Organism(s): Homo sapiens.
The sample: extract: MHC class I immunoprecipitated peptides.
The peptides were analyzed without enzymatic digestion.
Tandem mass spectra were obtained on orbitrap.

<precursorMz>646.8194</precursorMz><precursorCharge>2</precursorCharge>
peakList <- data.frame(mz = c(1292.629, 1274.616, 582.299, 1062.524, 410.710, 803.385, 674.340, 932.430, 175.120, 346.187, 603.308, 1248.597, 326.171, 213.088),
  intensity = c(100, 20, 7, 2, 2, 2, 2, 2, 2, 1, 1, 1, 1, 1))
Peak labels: 175.12: y1 | 346.19: y6 2+ | 410.71: y7 2+ | 1062.52: y9 | 582.30: y10 2+ | 603.31: y5-NH3 | 674.34: y6-NH3 | 803.39: y7-NH3 | 932.43: y8-NH3 | 213.09: b2-H2O | 326.17: b3-H2O | 1292.63: prec
Best candidate: ETLEEAAMRSR [99%]
Calculated monoisotopic mass: 1291.6190 Da
Precursor mass error: +4.0 ppm
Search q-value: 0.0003
Measured neutral mass: 1291.624 Da
Order not fixed by the main ion series: L3-E4, A6-S10